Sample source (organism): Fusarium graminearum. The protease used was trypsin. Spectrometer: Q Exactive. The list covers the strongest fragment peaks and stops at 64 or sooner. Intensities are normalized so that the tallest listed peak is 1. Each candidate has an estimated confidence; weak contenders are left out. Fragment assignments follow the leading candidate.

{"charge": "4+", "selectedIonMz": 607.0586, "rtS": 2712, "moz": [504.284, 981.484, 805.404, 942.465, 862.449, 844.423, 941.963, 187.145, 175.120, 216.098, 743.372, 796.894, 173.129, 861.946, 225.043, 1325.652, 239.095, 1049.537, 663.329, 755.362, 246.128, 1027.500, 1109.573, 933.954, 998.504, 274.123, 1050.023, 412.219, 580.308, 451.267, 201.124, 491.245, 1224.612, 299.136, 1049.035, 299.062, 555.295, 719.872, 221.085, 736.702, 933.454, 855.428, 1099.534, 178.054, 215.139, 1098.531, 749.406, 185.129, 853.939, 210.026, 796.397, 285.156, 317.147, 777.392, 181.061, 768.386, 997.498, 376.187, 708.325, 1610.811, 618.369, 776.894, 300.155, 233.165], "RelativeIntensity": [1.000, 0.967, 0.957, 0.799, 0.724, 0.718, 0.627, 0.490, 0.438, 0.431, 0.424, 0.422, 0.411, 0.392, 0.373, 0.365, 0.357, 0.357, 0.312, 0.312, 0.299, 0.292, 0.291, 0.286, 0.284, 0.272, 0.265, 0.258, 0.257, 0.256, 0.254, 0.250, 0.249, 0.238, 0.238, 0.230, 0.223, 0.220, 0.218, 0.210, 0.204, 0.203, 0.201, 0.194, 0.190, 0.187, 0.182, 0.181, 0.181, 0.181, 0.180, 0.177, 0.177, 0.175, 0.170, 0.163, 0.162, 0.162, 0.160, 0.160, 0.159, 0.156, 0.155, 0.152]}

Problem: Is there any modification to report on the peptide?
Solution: Yes. Modification entry: carbamidomethylation on C6.

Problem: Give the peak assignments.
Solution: 173.129 -> a2 | 175.120 -> y1 | 187.145 -> internal TL-28 | 201.124 -> b2 | 215.139 -> internal TL | 216.098 -> internal SQ | 246.128 -> internal LC(cam)-28 | 274.123 -> internal LC(cam) | 285.156 -> internal LGN | 299.136 -> internal SQT-18 | 317.147 -> internal SQT | 412.219 -> b4-18 | 451.267 -> y3 | 491.245 -> y7^2 | 555.295 -> y8^2 | 580.308 -> y4 | 663.329 -> y10^2 | 719.872 -> y11^2 | 743.372 -> y5 | 768.386 -> y12-17^2 | 776.894 -> y12^2 | 777.392 -> y12^2 13C | 796.397 -> y13-18^2 | 796.894 -> y13-17^2 | 805.404 -> y13^2 | 844.423 -> y6 | 861.946 -> y14^2 | 862.449 -> y14^2 13C | 933.454 -> y15-17^2 | 933.954 -> y15-17^2 13C | 941.963 -> y15^2 | 942.465 -> y15^2 13C | 981.484 -> y7 | 998.504 -> y16^2 | 1049.035 -> y17^2 | 1049.537 -> y17^2 13C | 1109.573 -> y8 | 1224.612 -> y9 | 1325.652 -> y10

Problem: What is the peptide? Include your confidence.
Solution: ISQTLC(cam)LGNLTDKHTYEYLR (confidence 99%)

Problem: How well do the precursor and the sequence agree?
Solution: Error in ppm: -2.2 (calculated m/z 607.0600).

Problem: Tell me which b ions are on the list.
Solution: b2.

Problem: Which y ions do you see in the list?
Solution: y1, y3, y4, y5, y6, y7, y8, y9, y10, y11, y12, y13, y14, y15, y16 and y17.

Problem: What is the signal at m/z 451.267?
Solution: m/z 451.267 is assigned as y3, that is, the last 3 residues (YLR), charge 1+.